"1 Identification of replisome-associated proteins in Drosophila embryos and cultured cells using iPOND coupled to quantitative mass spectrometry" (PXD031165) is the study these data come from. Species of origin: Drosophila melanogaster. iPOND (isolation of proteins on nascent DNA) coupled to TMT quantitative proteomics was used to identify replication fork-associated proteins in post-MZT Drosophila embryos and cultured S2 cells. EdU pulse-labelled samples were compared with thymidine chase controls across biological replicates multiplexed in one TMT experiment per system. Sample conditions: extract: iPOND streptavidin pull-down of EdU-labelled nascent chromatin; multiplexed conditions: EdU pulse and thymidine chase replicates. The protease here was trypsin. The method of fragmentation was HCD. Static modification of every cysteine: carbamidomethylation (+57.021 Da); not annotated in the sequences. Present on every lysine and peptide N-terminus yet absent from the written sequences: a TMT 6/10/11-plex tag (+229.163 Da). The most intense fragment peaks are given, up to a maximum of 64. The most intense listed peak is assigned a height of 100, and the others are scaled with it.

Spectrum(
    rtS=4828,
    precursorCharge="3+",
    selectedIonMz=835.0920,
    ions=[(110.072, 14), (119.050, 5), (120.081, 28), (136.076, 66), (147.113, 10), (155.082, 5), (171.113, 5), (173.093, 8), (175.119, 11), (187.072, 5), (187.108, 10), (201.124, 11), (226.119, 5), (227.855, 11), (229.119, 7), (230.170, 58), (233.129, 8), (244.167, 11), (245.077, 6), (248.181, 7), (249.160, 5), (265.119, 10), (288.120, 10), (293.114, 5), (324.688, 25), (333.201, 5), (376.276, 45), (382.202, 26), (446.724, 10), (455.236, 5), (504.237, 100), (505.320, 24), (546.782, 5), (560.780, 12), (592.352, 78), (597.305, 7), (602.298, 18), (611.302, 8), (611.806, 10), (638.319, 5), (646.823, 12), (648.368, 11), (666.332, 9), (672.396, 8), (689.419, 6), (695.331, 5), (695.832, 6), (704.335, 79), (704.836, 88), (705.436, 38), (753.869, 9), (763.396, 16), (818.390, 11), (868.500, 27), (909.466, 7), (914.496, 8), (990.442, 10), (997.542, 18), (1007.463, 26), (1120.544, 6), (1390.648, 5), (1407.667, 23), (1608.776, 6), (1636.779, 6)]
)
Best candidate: RFDDEDITADVEYLSEK
Estimated confidence: firm, 99%
Calculated monoisotopic mass: 2502.2532 Da; Intensity explained: 84%; Species: Drosophila melanogaster; Observed mass: 2502.254 Da; Residues the ladder does not order: R1-D3
Fragment matches:
mz,ion
120.08,Imm-F
136.08,Imm-Y
155.08,internal TA-H2O
173.09,internal TA
187.07,internal AD
201.12,internal LS
229.12,internal DI
230.17,intact tag
245.08,internal DE
265.12,internal EY-CO
288.12,internal TAD
293.11,internal EY
324.69,b3++
376.28,y1
382.20,b4++
446.72,b5++
504.24,b6++
505.32,y2
560.78,b7++
592.35,y3
602.30,b8-H2O++
611.30,b8++
611.81,b8++ 13C
646.82,b9++
648.37,b3
695.33,b10-H2O++
695.83,b10-H2O++ 13C
704.34,b10++
704.84,b10++ 13C
705.44,y4
753.87,b11++
763.40,b4
818.39,b12++
868.50,y5
990.44,b6-NH3
997.54,y6
1007.46,b6
1120.54,b7
1390.65,b10-NH3
1407.67,b10